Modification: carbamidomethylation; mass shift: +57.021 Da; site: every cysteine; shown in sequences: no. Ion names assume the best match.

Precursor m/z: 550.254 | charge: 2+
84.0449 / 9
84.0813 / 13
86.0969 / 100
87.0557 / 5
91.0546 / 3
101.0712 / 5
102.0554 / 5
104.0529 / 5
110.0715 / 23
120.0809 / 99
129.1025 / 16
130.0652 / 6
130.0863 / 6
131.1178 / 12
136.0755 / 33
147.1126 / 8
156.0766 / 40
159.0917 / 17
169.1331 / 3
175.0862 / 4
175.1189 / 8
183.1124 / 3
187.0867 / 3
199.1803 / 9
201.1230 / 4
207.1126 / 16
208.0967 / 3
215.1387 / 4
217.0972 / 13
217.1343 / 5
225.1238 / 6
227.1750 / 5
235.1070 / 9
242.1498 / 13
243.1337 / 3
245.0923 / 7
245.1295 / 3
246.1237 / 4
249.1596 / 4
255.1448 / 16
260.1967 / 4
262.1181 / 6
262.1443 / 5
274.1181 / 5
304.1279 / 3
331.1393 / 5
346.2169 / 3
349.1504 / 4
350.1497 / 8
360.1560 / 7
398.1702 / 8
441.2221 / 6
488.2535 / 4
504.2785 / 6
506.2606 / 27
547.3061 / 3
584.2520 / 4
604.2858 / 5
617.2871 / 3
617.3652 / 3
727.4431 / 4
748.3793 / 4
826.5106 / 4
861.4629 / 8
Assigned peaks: 156.0766 is y1, 255.1448 is y2, 441.2221 is y3, 604.2858 is y4, 262.1181 is b2, 349.1504 is b3, 245.0923 is b2-NH3, 331.1393 is b3-H2O, 398.1702 is int(SFY), 584.2520 is int(SFYW), 87.0557 is imm. N, 110.0715 is imm. H, 120.0809 is imm. F, 136.0755 is imm. Y, 159.0917 is imm. W
Proposed peptide: FNSFYWVH
How sure: very strong, 99%
Alternative assignments: none close
PTMs: none | Formula: C56H66N12O12 | Calculated mass: 1098.4923 Da | Share of listed intensity explained: 40% | Cleavages seen: 6 of 7 | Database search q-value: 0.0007 | Termini: one end was not made by the enzyme | Stretches of unproven order: F1-N2

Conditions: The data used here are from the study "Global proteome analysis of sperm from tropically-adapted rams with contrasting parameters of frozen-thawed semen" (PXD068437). Source species: Ovis aries. Sample conditions: strain: hair sheep. Protein cleavage by trypsin. Instrument = Q Exactive Plus.